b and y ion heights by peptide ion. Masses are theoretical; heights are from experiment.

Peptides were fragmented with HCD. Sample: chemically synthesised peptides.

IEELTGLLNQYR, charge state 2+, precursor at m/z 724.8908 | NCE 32
175.12 13 y1
243.13 100 b2
338.18 12 y2
372.18 71 b3
466.24 9 y3
482.76 2 y8++
485.26 6 b4
580.28 36 y4
586.31 3 b5
643.33 4 b6
693.37 46 y5
756.41 3 b7
806.45 16 y6
863.47 80 y7
964.52 85 y8
1077.61 26 y9
1206.65 34 y10
1335.69 7 y11

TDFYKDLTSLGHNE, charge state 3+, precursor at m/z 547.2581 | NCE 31
148.06 88 y1
217.08 100 b2
262.10 16 y2
328.65 15 y6++
364.15 17 b3
399.16 22 y3
456.18 86 y4
557.28 22 y10++
569.27 41 y5
638.81 32 y11++
656.30 88 y6
712.35 54 y12++
757.35 39 y7
769.86 23 y13++
770.34 46 b6
870.43 13 y8
883.42 20 b7
985.46 25 y9

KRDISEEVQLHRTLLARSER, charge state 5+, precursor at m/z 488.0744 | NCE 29
175.12 22 y1
365.20 6 b6++
400.23 17 b3
413.57 11 y10+++
429.72 11 b7++
451.27 17 y11+++
479.25 22 b8++
493.95 56 y12+++
526.98 78 y13+++
569.99 100 y14+++
607.01 17 b15+++
613.01 50 y15+++
642.02 44 y16+++
668.35 11 b11++
679.71 6 y17+++

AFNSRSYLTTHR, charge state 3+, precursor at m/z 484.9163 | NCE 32
175.12 11 y1
207.12 2 y3++
219.11 7 b2
257.64 2 y4++
312.18 5 y2
413.23 11 y3
470.24 1 b8++
514.27 24 y4
517.28 2 y8++
560.80 16 y9++
576.29 1 b5
617.82 100 y10++
627.36 6 y5
663.32 4 b6
691.35 30 y11++
790.42 1 y6
826.38 9 b7
877.45 3 y7
939.47 3 b8

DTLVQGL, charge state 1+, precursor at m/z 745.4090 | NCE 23
132.10 4 y1
217.08 3 b2
317.18 100 y3
330.17 77 b3
416.25 28 y4
429.23 93 b4
529.33 6 y5
557.29 37 b5
614.31 26 b6

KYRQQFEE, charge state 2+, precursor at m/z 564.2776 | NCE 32
148.06 32 y1
352.70 19 b5++
424.17 10 y3
426.23 46 b6++
448.27 11 b3
490.75 89 b7++
704.38 46 b5
836.39 43 y6
851.45 34 b6
980.49 35 b7
999.45 100 y7

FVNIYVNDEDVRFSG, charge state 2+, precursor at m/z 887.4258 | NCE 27
247.14 24 b2
310.14 2 y3
361.19 86 b3
466.24 15 y4
474.27 23 b4
565.31 23 y5
637.33 10 b5
650.79 2 y11++
680.34 7 y6
736.40 5 b6
764.36 2 y13++
809.38 11 y7
924.41 13 y8
1038.45 61 y9
1137.52 60 y10
1300.58 100 y11
1413.66 14 y12
1464.71 2 b12
1527.71 18 y13

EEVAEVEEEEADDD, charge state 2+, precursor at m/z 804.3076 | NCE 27
134.04 20 y1
249.07 66 y2
259.09 49 b2
358.16 34 b3
364.10 16 y3
429.20 22 b4
435.14 10 y4
558.24 100 b5
564.18 18 y5
657.31 38 b6
915.39 20 b8
951.31 13 y8
1044.44 16 b9
1050.37 10 y9

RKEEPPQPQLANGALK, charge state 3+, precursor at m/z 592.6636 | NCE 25
147.11 2 y1
320.67 5 b5++
369.20 8 b6++
388.26 2 y4
433.23 100 b7++
456.27 47 y9++
481.76 5 b8++
502.30 2 y5
543.29 8 b4
545.79 11 b9++
573.34 6 y6
602.33 8 b10++
617.35 8 y12++
637.85 2 b11++
640.34 3 b5
686.42 8 y7
758.90 2 b14++
814.48 3 y8
865.45 34 b7
911.53 49 y9